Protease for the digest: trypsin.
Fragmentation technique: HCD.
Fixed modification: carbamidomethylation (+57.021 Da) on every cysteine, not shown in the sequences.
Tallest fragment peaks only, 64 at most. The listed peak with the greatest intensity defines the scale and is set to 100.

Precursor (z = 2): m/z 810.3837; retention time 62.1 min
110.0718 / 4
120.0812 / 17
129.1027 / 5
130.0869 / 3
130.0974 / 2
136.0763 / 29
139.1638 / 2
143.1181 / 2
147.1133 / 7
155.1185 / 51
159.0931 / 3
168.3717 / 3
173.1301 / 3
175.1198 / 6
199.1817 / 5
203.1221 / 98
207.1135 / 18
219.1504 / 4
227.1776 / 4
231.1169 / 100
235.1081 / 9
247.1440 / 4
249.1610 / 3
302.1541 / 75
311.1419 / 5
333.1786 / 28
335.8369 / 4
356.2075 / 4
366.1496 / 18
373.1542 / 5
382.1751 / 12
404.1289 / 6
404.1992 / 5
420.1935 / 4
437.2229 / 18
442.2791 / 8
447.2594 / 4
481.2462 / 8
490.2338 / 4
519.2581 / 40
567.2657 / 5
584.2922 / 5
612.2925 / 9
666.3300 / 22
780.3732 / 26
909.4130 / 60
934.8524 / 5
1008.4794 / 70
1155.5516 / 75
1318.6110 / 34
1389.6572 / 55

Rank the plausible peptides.
* VMAYFVENFWGEK - confident, 99%

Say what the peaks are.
{"imm(F)": 120.0812, "y1-H2O": 129.1027, "y1-NH3": 130.0869, "imm(Y)": 136.0763, "y1": 147.1133, "imm(W)": 159.0931, "a2": 203.1221, "internal-AY-CO": 207.1135, "internal-FV-CO": 219.1504, "b2": 231.1169, "internal-AY": 235.1081, "internal-FV": 247.1440, "b3": 302.1541, "internal-YF": 311.1419, "y3": 333.1786, "internal-MAY": 366.1496, "internal-WGE": 373.1542, "y6-NH3^2+": 382.1751, "internal-AYFV": 481.2462, "internal-FVEN": 490.2338, "y4": 519.2581, "a5": 584.2922, "b5": 612.2925, "y5": 666.3300, "y6": 780.3732, "y7": 909.4130, "y8": 1008.4794, "y9": 1155.5516, "y10": 1318.6110, "y11": 1389.6572}

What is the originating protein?
F-BAR domain only protein 2 (FCHO2, Q0JRZ9), residues 2 to 14.

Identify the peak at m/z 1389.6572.
Peak m/z 1389.6572 -> y11: the last 11 residues (AYFVENFWGEK), charge 1+.